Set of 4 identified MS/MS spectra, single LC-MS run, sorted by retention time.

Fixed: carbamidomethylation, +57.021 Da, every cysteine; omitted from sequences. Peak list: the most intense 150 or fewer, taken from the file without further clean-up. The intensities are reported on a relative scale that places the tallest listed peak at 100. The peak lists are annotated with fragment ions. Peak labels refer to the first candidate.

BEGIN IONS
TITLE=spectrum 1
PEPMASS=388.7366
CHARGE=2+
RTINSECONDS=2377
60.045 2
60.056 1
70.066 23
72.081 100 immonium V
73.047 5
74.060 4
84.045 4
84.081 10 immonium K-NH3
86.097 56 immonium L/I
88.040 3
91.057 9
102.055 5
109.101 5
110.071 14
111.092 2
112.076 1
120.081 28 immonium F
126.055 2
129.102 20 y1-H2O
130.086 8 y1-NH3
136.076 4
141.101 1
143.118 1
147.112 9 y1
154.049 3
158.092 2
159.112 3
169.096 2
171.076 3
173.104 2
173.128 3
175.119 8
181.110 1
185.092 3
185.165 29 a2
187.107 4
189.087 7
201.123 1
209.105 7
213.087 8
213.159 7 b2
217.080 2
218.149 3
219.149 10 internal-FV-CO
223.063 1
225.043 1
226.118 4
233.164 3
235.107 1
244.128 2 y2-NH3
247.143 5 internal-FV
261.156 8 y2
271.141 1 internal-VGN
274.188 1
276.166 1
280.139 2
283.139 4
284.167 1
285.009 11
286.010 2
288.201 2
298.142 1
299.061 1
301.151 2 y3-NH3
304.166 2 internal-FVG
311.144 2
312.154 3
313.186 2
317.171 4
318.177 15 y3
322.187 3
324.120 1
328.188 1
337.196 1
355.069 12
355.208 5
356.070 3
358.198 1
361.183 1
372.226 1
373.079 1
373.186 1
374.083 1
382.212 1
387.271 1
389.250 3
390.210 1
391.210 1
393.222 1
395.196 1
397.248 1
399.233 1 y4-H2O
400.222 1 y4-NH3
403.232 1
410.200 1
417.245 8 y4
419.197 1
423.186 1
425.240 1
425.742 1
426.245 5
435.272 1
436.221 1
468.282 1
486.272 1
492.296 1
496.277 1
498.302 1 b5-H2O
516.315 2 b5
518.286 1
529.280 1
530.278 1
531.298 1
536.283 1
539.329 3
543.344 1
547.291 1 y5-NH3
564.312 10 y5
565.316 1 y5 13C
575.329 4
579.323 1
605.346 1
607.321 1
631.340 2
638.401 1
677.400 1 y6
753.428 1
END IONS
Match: VLFVGNK
Confidence: 99%
Alternatives: nothing close
Matched intensity: 57%; Observed mass: 775.459 Da

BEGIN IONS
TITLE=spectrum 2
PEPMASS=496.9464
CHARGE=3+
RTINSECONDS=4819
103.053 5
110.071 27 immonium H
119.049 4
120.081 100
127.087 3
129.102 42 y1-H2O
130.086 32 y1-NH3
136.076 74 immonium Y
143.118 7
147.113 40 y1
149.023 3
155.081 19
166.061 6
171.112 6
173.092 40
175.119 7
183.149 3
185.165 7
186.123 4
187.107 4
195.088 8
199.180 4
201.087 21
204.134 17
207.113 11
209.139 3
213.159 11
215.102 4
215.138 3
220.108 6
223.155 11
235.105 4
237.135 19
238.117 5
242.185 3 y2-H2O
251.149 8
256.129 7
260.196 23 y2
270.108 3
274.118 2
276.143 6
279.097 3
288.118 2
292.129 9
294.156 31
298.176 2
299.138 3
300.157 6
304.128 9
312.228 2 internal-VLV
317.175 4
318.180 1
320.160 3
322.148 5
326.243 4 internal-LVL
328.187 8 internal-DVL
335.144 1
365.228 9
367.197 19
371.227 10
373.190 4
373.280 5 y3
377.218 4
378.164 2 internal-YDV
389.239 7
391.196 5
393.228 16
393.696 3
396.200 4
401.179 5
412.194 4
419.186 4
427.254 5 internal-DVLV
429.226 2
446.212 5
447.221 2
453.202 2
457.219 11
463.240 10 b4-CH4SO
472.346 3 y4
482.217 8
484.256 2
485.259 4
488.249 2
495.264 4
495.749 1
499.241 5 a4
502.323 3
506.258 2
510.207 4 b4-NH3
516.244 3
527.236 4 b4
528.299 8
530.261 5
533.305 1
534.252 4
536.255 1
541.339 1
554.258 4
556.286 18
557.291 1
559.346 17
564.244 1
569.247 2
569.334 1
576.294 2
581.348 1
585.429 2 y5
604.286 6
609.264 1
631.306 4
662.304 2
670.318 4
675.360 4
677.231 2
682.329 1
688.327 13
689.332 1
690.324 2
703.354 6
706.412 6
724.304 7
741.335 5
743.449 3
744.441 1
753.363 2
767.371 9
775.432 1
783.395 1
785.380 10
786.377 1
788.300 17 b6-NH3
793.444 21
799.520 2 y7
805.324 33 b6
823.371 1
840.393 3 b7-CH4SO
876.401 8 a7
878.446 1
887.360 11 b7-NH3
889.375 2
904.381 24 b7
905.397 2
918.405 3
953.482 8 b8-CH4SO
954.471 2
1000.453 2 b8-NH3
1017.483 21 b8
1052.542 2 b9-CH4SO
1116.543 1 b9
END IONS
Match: KM(ox)NHYDVLVLIK
Confidence: 99%
Alternatives: nothing close
Matched intensity: 35%; Observed mass: 1487.817 Da
Probable second peptide in the scan: VHGVYFPGTYYGK (3+, m/z 496.58): y2 204.134, b2 237.135, b3 294.156, y3 367.197, y4 530.261, b5 556.286, y5 631.306, y6 688.327, b6 703.354, y7 785.380

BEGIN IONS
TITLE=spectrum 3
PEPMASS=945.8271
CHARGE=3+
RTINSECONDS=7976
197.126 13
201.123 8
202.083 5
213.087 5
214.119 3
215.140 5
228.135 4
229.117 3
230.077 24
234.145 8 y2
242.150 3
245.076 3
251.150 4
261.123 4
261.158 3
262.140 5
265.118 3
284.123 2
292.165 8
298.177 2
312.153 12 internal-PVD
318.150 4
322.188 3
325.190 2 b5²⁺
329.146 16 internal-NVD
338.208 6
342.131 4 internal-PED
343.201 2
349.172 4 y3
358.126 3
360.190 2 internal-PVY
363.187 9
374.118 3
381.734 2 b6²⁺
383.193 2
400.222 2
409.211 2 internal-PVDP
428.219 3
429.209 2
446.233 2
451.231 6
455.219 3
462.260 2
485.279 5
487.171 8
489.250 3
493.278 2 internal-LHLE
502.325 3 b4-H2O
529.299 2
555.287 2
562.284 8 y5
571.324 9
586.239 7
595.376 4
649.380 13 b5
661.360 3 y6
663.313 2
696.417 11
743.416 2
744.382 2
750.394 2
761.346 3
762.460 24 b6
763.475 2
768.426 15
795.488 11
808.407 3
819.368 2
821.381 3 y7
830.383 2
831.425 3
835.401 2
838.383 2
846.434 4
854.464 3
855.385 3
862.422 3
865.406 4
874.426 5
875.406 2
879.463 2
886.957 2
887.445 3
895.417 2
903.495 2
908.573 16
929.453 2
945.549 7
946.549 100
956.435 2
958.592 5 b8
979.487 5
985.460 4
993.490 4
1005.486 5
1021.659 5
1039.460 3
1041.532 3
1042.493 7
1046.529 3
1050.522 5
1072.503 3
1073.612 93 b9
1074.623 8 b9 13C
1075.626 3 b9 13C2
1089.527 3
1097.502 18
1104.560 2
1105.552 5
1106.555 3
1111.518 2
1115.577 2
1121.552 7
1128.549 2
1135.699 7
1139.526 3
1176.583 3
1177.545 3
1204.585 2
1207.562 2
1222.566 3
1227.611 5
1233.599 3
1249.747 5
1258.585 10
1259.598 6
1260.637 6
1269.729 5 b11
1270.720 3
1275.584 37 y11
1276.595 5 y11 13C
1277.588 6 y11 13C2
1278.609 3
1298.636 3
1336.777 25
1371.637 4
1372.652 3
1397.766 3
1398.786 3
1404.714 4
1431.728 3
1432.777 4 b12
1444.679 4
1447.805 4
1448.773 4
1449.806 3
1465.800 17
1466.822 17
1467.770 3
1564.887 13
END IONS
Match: RLHLEIPVDPVYKPEDLCVNVDSK
Confidence: 99%
Alternatives: nothing close
Matched intensity: 28%; Observed mass: 2834.459 Da

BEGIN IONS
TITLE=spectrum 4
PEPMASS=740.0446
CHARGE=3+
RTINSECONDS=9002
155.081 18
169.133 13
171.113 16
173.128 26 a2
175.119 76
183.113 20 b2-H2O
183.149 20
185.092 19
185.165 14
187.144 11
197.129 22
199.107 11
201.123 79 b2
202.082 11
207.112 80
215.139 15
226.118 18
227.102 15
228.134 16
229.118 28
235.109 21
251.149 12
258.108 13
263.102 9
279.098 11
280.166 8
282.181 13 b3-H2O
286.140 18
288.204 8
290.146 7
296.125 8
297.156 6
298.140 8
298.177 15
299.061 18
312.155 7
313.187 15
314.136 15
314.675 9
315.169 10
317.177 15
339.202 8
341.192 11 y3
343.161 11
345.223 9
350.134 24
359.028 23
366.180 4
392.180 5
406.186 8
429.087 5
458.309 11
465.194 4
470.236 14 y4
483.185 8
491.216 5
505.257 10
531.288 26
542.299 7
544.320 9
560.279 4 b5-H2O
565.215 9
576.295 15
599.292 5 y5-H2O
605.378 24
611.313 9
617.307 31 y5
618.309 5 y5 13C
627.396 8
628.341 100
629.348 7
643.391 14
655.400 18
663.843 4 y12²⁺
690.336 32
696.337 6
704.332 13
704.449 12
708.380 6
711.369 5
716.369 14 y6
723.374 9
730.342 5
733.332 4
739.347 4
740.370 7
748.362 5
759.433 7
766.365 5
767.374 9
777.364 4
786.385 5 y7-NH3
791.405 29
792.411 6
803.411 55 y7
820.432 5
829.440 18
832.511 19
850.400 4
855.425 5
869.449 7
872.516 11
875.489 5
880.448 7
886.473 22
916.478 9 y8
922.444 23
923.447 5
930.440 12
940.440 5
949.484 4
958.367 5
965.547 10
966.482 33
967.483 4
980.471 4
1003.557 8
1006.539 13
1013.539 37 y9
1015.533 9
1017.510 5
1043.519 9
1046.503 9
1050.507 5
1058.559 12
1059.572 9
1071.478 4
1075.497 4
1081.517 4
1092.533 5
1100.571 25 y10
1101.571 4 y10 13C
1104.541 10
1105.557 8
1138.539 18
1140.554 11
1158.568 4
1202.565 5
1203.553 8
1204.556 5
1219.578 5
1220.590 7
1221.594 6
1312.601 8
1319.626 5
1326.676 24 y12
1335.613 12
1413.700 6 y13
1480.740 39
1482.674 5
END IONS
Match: ISVYDLNSPESPISVFEGHK
Confidence: 90%
Alternatives: nothing close
Matched intensity: 19%; Observed mass: 2217.112 Da
Probable second peptide in the scan: DLYSNTVLSGGSTMYPGIADR (3+, m/z 739.69): y1 175.119, b2 229.118, y2 290.146, b3 392.180, y5 531.288, y6 628.341, y7 791.405, y8 922.444, b10 1050.507

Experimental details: Species sampled: Schistosoma mansoni. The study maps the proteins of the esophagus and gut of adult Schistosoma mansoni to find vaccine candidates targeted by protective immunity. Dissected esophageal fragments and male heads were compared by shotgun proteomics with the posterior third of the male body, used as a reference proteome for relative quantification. Conditions of this sample: material: male posterior third (back end); time: adult, 45 days after mouse infection; sex: male. Enzyme used for proteolysis: trypsin.